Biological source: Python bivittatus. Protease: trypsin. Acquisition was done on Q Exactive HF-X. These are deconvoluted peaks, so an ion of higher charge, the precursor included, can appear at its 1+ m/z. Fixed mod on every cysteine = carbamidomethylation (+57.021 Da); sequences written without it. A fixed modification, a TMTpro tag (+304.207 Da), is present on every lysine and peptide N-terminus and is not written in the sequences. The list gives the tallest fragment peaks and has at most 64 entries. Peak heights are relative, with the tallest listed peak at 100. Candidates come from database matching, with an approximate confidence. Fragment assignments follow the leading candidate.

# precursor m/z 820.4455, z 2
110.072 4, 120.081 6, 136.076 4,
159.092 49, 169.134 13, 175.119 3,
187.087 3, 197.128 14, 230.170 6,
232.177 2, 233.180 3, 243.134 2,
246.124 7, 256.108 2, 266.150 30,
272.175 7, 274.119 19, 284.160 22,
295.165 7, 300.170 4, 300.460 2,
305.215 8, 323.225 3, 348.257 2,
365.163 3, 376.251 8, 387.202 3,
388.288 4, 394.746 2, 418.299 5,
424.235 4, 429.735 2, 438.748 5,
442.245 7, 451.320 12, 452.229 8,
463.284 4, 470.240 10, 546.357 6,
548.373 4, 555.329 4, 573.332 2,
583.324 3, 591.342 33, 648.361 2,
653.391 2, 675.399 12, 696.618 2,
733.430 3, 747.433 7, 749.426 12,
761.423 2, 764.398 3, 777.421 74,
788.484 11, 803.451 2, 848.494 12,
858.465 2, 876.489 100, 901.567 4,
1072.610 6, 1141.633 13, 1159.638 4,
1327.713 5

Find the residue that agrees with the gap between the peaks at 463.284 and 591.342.
The observed gap, 128.058, agrees with the residue mass of glutamine (Q), 128.059.

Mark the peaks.
b5 876.489
b4 777.421
immonium W 159.092
b3 591.342
int. PVS-18 266.150
int. PVS 284.160
int. SW 274.119
int. VP 197.128
b8-18 1141.633
int. VP-28 169.134
a5 848.494
a4 749.426
int. PVSW 470.240
tag ion 305.215
b1 376.251
y2 295.165
int. SW-28 246.124
int. WI-28 272.175
b7 1072.610
b9-18 1327.713
immonium Y 136.076
int. WI 300.170
b2 463.284
b8 1159.638
int. SWI 387.202
y6 764.398
int. PVSWI 583.324
a1 348.257
int. SW-18 256.108
b3-18 573.332

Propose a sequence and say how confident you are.
ASQWVPVSWIY
Estimated confidence: high, 99%